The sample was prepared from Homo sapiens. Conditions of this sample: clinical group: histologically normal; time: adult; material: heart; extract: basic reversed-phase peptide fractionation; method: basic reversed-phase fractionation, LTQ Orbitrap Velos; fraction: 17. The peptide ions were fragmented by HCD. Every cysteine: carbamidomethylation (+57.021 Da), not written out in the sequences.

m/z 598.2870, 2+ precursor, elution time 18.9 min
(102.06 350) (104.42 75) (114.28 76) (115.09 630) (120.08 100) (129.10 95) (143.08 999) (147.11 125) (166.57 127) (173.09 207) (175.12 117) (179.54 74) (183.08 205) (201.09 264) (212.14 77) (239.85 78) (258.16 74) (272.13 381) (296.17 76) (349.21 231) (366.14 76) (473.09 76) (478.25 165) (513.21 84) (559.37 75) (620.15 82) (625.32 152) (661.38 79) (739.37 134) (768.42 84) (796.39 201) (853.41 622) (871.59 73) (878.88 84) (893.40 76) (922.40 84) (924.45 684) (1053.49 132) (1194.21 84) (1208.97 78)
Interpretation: AAEAGGNFETTK (secure)
Modified residues: none
Formula: C50H78N14O20
Theoretical neutral mass: 1194.5517 Da
Precursor error: +6.5 ppm
Species: Homo sapiens
Measured neutral mass: 1194.559 Da
Residues whose order the peaks leave open: none
Annotation: 102.06 = Imm-E, 115.09 = a_2, 120.08 = Imm-F, 129.10 = y_1-H2O, 143.08 = b_2, 147.11 = y_1, 173.09 = AE-CO internal, 183.08 = AE-H2O internal, 201.09 = AE internal, 272.13 = b_3, 349.21 = y_3, 478.25 = y_4, 625.32 = y_5, 739.37 = y_6, 796.39 = y_7, 853.41 = y_8, 924.45 = y_9, 1053.49 = y_10